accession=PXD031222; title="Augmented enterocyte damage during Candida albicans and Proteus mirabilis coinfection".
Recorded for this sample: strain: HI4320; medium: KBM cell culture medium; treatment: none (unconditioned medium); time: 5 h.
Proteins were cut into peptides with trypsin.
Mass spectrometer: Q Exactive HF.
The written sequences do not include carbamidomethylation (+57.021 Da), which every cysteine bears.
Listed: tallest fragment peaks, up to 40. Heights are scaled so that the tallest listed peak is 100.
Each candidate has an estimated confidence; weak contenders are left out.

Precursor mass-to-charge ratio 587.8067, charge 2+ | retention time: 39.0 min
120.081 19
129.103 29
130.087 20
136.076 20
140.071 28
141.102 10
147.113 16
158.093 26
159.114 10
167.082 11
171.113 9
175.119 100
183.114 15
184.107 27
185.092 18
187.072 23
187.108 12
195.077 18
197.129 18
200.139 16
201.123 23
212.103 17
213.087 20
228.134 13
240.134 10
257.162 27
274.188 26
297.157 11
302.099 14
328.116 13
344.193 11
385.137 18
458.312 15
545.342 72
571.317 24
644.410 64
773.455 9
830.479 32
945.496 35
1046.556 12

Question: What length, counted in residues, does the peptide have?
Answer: Length: 11 residues.

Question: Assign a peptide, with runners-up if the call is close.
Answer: QTDGEVSALVR
How sure: very strong

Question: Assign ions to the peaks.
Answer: 158.093: y1-NH3, 159.114: internal VS-CO, 175.119: y1, 187.072: internal GE, 187.108: internal VS, 212.103: b2-H2O, 213.087: b2-NH3, 257.162: y2-NH3, 274.188: y2, 302.099: internal DGE, 328.116: b3-NH3, 385.137: b4-NH3, 458.312: y4, 545.342: y5, 644.410: y6, 773.455: y7, 830.479: y8, 945.496: y9, 1046.556: y10

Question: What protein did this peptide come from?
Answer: Exported protein (PMI2804, B4EYW8, Proteus mirabilis), residues 45 to 55.

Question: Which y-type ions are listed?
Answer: y1, y2, y4, y5, y6, y7, y8, y9 and y10.

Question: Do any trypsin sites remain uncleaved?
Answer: No missed cleavages.

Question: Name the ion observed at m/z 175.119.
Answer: The annotation at m/z 175.119 is y1, which stands for the last residue (R), charge 1+.